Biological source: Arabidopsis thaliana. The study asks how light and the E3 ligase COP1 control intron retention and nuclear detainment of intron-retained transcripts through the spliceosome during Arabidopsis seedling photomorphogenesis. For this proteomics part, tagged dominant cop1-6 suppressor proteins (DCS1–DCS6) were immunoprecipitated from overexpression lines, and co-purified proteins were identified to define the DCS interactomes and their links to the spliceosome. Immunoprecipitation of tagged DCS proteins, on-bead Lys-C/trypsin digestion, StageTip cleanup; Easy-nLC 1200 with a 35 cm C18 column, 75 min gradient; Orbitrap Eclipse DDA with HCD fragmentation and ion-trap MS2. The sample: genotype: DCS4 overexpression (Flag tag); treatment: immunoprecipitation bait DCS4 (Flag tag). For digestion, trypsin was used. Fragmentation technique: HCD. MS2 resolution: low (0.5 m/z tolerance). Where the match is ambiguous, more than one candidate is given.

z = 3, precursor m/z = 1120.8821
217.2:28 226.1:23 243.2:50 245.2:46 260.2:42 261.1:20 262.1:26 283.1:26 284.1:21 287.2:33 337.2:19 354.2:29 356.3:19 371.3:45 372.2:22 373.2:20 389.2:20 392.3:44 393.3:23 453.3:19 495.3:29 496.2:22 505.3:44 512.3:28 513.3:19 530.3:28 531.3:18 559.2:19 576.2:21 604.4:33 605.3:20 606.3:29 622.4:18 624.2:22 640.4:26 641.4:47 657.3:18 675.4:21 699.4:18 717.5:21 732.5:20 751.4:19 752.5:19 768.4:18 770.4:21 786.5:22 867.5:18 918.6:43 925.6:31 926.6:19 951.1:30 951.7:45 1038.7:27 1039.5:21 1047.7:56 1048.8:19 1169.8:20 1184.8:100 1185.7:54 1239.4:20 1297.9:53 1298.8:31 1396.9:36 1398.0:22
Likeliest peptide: ETGQNQQVQNFGEPFFLVIHEGETLEEIK
Estimated confidence: high, 90%
Modified residues: none | Molecular formula: C150H226N38O50 | Monoisotopic mass: 3359.6310 Da | Precursor error: -1.9 ppm | Explained intensity: 37% | Cleavages seen: 10 of 28 | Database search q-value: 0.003 | Order taken from the database: E1-N5, V8-E13, P14-L17, G22-E23, T24-E26, E27-K29
Peak labels:
y(2) or a(3)	260.2
y(3)	389.2
b(5)	530.3
b(6)-H2O	640.4
b(6)-NH3	641.4
y(6)	732.5
b(7)-H2O	768.4
b(7)	786.5
b(8)-H2O	867.5
y(8)	918.6
y(16)++	951.1
y(9)	1047.7
y(9) iso1	1048.8
y(10)	1184.8
y(10) iso1	1185.7
y(11)	1297.9
y(11) iso1	1298.8
y(12)	1396.9
y(12) iso1	1398.0